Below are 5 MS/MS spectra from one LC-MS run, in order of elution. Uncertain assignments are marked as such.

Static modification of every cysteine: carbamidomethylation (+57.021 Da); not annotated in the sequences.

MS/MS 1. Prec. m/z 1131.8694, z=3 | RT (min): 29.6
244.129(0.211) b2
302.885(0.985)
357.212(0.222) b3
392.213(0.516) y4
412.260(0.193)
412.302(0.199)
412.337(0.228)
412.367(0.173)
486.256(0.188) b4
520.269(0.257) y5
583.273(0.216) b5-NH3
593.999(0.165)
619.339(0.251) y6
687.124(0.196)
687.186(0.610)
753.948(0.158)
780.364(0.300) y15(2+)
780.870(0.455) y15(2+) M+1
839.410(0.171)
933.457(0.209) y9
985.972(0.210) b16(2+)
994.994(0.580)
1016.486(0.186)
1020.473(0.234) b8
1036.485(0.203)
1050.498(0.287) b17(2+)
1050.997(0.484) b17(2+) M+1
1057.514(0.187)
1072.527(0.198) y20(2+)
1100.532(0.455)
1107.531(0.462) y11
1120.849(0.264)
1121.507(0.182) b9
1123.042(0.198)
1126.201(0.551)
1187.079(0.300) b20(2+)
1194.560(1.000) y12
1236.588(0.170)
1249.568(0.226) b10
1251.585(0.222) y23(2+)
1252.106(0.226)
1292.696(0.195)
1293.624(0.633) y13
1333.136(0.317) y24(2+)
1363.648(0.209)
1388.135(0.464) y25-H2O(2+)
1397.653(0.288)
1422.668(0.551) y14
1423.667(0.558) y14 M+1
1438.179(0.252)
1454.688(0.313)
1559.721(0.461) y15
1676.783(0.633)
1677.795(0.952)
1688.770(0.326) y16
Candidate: KDIENQYETQITQIEHEVSSSGQEVQSSAK isolated at M+1
Conf.: 75%
Runners-up: KDIENQ[+0.9840]YETQITQIEHEVSSSGQEVQSSAK (confidence 5%); anything else (confidence 20%)
The 1 Da shift has two readings: isotope or deamidation.

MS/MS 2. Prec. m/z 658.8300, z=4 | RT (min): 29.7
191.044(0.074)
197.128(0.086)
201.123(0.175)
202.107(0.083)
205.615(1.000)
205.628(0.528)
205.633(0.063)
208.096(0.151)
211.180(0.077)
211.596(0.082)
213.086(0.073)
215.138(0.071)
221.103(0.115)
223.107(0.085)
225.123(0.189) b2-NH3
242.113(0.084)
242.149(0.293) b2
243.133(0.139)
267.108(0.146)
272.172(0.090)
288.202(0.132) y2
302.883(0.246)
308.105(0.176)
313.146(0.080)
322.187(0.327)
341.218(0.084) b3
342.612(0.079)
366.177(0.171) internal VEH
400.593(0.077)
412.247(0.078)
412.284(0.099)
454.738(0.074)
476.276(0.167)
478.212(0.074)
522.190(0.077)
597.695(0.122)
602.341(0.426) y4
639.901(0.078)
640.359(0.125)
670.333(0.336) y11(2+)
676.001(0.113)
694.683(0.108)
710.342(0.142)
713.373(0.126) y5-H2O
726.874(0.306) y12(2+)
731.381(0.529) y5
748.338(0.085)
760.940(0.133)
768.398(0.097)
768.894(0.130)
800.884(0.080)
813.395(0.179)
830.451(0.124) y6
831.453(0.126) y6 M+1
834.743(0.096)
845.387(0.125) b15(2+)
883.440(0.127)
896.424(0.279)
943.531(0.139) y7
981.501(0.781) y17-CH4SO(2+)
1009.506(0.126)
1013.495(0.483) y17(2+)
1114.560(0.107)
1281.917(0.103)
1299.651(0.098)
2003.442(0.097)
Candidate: LQVEHPVTEM[+15.9949]ITGTDLVEWQLR plus a sodium ion in place of a proton (+21.982 Da), site not determined
Conf.: 35%
Runners-up: anything else (confidence 65%)

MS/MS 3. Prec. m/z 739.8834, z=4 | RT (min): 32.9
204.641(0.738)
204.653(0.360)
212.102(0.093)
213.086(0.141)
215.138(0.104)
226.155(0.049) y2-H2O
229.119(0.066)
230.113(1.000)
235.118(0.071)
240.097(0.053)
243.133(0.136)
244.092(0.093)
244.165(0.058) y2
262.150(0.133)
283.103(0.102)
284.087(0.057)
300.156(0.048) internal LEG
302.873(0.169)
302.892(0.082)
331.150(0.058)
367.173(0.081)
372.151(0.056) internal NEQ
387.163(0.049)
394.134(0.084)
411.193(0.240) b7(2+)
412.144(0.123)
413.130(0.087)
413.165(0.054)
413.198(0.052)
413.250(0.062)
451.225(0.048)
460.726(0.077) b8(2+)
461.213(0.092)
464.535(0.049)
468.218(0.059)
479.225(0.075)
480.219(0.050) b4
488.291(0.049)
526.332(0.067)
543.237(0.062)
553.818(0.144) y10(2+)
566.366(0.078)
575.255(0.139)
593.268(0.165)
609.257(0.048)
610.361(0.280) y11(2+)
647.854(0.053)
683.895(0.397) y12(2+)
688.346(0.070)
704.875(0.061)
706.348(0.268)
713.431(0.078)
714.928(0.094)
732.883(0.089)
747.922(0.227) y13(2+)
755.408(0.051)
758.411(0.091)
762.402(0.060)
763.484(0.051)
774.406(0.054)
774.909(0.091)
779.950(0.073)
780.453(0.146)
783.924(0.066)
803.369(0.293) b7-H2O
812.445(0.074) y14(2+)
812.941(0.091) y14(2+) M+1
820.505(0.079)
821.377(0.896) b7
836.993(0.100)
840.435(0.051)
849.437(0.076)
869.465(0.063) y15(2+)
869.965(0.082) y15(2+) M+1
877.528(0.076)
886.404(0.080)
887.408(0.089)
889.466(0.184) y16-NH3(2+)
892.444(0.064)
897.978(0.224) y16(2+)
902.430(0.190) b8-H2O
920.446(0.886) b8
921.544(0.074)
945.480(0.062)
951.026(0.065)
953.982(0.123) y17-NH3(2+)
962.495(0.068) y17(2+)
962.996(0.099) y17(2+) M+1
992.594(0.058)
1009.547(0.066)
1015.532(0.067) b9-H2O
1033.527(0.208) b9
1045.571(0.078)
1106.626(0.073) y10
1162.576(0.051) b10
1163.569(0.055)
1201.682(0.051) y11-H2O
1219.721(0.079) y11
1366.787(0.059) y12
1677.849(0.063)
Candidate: [+43.0058]-LGEHNINVLEGNEQFIDAANIIKHPK
Conf.: 35%
Runners-up: anything else (confidence 65%)

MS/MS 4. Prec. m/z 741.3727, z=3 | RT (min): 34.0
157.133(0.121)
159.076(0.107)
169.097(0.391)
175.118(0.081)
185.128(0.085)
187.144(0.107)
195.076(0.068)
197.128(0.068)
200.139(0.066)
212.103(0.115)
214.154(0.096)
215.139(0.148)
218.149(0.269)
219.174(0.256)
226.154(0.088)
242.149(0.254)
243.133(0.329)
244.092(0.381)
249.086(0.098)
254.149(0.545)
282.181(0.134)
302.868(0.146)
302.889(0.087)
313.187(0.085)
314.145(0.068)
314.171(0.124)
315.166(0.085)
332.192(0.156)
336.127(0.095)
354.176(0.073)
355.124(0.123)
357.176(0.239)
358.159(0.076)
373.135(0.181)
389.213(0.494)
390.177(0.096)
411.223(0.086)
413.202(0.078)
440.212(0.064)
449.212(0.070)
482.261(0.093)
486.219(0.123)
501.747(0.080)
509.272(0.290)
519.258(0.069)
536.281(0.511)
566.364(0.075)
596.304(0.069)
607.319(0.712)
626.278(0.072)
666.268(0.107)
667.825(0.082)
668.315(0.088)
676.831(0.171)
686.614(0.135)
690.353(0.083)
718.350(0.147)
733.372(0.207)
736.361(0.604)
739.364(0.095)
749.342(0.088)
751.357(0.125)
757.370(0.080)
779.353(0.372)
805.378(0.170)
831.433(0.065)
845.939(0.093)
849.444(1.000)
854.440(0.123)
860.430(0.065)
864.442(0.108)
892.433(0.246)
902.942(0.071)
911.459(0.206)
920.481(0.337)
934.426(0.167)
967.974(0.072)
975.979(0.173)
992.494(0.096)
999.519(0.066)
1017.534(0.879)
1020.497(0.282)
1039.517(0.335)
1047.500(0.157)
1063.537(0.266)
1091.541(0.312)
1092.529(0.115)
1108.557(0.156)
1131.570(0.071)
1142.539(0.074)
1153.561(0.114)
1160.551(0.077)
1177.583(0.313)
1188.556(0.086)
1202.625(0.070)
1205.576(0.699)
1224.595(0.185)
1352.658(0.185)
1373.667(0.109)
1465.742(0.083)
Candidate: unidentified

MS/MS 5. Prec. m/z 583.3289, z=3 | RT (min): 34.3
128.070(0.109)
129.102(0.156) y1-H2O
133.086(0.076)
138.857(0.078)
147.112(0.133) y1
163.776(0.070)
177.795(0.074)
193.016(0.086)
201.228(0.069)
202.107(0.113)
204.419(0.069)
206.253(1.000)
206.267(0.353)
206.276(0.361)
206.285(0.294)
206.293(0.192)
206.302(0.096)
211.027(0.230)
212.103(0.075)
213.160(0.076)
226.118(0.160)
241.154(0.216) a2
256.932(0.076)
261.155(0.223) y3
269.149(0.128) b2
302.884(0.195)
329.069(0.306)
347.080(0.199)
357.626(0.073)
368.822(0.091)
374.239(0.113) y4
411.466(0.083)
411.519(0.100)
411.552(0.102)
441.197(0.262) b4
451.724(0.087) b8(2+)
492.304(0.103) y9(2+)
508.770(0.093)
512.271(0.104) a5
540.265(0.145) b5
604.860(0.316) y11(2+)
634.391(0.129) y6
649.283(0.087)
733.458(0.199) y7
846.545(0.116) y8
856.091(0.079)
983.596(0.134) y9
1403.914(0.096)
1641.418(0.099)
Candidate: [+26.0157]-IEDGVPQHLVLFLGGK
Conf.: 85%
Runners-up: anything else (confidence 15%)
Modified residues: an acetaldehyde adduct on the N-terminus | Cleavages seen: 10 of 15 | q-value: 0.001 | Taxon: Mus musculus | Residues whose order the peaks leave open: I1-E2, D3-G4, P6-Q7, L11-F12

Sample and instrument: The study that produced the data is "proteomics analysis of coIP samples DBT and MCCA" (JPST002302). The sample material stems from Mus musculus. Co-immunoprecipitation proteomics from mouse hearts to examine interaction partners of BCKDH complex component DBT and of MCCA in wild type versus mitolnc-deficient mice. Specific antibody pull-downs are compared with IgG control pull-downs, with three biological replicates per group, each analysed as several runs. For digestion, trypsin was used. Instrument: Q Exactive (fragmentation by HCD).